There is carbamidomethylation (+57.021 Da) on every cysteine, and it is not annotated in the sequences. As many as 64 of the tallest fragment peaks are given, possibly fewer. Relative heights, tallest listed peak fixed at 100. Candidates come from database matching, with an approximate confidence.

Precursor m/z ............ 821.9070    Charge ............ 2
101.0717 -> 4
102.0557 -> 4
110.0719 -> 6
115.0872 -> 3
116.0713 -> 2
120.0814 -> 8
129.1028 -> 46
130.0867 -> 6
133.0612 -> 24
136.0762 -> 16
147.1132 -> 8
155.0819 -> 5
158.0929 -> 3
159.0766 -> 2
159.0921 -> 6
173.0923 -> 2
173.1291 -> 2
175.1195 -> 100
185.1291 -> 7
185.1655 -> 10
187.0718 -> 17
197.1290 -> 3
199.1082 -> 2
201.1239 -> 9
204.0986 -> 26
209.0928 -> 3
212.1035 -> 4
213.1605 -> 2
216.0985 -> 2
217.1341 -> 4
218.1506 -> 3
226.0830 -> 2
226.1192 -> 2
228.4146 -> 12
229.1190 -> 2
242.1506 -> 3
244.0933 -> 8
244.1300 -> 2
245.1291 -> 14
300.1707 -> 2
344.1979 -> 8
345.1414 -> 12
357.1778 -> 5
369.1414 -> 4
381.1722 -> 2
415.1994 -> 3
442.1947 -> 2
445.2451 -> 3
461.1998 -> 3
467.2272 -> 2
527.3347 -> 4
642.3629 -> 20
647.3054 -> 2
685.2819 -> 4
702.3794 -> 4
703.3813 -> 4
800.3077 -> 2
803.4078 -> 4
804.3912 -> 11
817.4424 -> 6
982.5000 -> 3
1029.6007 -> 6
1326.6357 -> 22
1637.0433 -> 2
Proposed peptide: KVWLDPNETNEIAN
ID confidence: strong
Chemical formula: C72H111N19O25; Mass error: -0.2 ppm; Matched intensity: 29%; Backbone bonds with an ion: 6 of 13; Protein: Large ribosomal subunit protein eL19 (Rpl19, P84099); Residues: 21-34; Taxon: Mus musculus; Neutral mass: 1641.799 Da; Termini: one end was not made by the enzyme
Matched peaks: 102.06: imm. E | 133.06: y1+ | 159.09: imm. W | 187.07: y2-NH3+ | 204.10: y2+ | 345.14: int. NET | 357.18: int. NEI | 415.20: int. WLD | 442.19: int. PNET | 527.33: b4+ | 642.36: b5+ | 685.28: int. PNETNE | 982.50: b8+ | 1326.64: b11+

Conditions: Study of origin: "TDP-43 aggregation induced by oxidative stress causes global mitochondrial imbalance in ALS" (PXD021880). This sample is of Mus musculus origin. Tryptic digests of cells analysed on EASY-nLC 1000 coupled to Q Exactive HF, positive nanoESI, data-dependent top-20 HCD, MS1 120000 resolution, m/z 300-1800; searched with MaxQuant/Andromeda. Digestion enzyme: trypsin. Mass spectrometer used: Q Exactive HF. Fragment peaks have been charge-reduced to 1+ wherever their charge could be determined.